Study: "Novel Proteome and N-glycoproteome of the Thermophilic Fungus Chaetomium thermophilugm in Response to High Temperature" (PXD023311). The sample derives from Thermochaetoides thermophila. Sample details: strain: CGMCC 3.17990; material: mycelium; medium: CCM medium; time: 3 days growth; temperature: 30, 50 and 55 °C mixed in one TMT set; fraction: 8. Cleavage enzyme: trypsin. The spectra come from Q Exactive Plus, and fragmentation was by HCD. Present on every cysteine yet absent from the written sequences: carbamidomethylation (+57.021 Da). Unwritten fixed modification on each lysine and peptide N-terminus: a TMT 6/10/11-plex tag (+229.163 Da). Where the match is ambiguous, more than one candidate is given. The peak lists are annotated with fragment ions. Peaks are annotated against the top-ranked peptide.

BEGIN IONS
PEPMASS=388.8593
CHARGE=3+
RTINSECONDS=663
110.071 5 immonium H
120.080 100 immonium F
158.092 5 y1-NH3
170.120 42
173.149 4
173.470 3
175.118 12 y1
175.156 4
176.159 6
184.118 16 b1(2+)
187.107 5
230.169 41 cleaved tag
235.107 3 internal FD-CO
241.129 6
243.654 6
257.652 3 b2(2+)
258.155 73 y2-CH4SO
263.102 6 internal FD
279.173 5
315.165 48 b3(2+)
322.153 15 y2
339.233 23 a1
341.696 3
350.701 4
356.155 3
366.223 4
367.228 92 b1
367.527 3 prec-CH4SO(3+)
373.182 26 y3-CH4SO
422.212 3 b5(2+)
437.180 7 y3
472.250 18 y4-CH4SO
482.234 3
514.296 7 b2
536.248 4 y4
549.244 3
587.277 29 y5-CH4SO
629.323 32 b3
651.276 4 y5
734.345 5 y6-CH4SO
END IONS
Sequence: HFDVDM(+15.99)R
Estimated confidence: confident
Next best: none in contention
PTMs: oxidation on M6
Chemical formula: C47[13C]4H78N13[15N]O15S
Theoretical neutral mass: 1163.5596 Da
Precursor mass error: -3.1 ppm
Explained intensity: 85%
Bond coverage: 6 of 6
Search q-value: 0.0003
Protein: Uracil catabolism protein (CTHT_0027580, G0S764)
Protein positions: 117-123
Species: Chaetomium thermophilum
Neutral mass: 1163.556 Da